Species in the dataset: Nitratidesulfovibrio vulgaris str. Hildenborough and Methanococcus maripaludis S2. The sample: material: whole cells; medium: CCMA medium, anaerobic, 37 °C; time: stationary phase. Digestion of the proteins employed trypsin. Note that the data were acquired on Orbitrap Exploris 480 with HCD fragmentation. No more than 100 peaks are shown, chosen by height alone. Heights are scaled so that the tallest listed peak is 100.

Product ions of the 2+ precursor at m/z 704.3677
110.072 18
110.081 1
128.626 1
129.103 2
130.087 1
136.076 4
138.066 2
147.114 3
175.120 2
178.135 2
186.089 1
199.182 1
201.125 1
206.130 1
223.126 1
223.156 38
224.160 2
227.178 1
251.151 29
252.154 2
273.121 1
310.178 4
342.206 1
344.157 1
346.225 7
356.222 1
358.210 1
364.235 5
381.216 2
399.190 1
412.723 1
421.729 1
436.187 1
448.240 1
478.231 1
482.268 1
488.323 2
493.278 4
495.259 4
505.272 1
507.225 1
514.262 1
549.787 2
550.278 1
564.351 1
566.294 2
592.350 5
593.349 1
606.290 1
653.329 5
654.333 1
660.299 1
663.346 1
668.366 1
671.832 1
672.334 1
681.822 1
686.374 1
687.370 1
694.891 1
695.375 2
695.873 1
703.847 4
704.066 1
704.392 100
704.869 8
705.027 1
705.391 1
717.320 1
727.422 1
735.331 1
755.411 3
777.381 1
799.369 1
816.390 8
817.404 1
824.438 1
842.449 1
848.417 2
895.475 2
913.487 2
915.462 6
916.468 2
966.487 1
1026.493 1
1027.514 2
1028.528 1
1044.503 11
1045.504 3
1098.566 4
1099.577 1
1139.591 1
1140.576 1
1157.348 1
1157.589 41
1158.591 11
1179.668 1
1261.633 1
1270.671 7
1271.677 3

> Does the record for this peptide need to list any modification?
No reportable modification.

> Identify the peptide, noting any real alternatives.
HIIEVYSANAYK
Assignment confidence: high
Close rivals: none in contention

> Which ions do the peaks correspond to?
110.072 Imm-H
129.103 y1-18
130.087 y1-17
136.076 Imm-Y
147.114 y1
186.089 internal-AN
199.182 internal-II-28
223.156 a2
224.160 a2 isotope
227.178 internal-II
251.151 b2
252.154 b2 isotope
273.121 internal-SAN
310.178 y2
342.206 internal-IEV
344.157 internal-SANA
346.225 b3-18
356.222 internal-IIE
364.235 b3
381.216 y3
412.723 b7-18^2
421.729 b7^2
436.187 internal-YSAN
448.240 b8-18^2
478.231 y4-17
493.278 b4
495.259 y4
514.262 b9^2
549.787 b10^2
564.351 a5
566.294 y5
592.350 b5
593.349 b5 isotope
653.329 y6
654.333 y6 isotope
695.375 prec-18^2
695.873 prec-18^2 isotope
727.422 a6
755.411 b6
799.369 y7-17
816.390 y7
824.438 b7-18
842.449 b7
895.475 b8-18
913.487 b8
915.462 y8
916.468 y8 isotope
1026.493 y9-18
1027.514 b9
1044.503 y9
1045.504 y9 isotope
1098.566 b10
1099.577 b10 isotope
1139.591 y10-18
1140.576 y10-17
1157.589 y10
1158.591 y10 isotope
1261.633 b11
1270.671 y11
1271.677 y11 isotope